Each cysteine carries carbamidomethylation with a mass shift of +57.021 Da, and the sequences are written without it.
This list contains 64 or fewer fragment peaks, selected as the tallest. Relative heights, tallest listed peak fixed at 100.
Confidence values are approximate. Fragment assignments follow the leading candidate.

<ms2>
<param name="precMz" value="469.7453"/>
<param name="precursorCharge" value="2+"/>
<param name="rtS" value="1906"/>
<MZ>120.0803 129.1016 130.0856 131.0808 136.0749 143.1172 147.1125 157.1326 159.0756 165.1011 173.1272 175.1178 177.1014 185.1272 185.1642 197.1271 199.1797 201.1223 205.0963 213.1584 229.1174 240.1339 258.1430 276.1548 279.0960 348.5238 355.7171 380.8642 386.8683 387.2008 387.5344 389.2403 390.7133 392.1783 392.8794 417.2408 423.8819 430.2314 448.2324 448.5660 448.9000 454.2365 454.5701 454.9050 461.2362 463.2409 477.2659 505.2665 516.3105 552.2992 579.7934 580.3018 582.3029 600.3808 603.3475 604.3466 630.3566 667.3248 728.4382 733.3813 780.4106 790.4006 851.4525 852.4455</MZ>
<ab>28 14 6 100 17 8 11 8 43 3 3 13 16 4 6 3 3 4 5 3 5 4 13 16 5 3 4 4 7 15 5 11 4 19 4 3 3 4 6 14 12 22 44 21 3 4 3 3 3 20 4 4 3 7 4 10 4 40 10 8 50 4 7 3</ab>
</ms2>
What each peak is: 147.1125 (y1 +K), 276.1548 (y2 +E), 389.2403 (y3 +I), 552.2992 (y4 +Y), 667.3248 (y5 +D), 780.4106 (y6 +L), 390.7133 (y6++), 851.4525 (y7 +A), 159.0756 (b2 +SA), 129.1016 (y1-H2O), 130.0856 (y1-NH3), 258.1430 (y2-H2O), 131.0808 (a2), 461.2362 (prec-NH3++), 157.1326 (int AL-CO), 185.1272 (int AL), 201.1223 (int LD-CO), 229.1174 (int LD), 279.0960 (int DY), 392.1783 (int LDY), 505.2665 (int LDYI), 136.0749 (Y immonium)
Match: SALDYIEK, almost certain
Modified residues: none | Calculated mass: 937.4757 Da | Precursor mass error: +0.4 ppm | Intensity explained: 55% | Protein: ATP-dependent DNA helicase (CELE_Y69H2.7, K8F7X9) | Taxon: Caenorhabditis elegans | Observed mass: 937.476 Da | Residues the ladder does not order: none

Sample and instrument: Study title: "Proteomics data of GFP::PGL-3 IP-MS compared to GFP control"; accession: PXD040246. Sample origin: Caenorhabditis elegans. Conditions of this sample: material: embryos; treatment: heat stress (26 °C); extract: GFP-Trap immunoprecipitation. Protein cleavage by trypsin. Instrument: Orbitrap Exploris 480, HCD.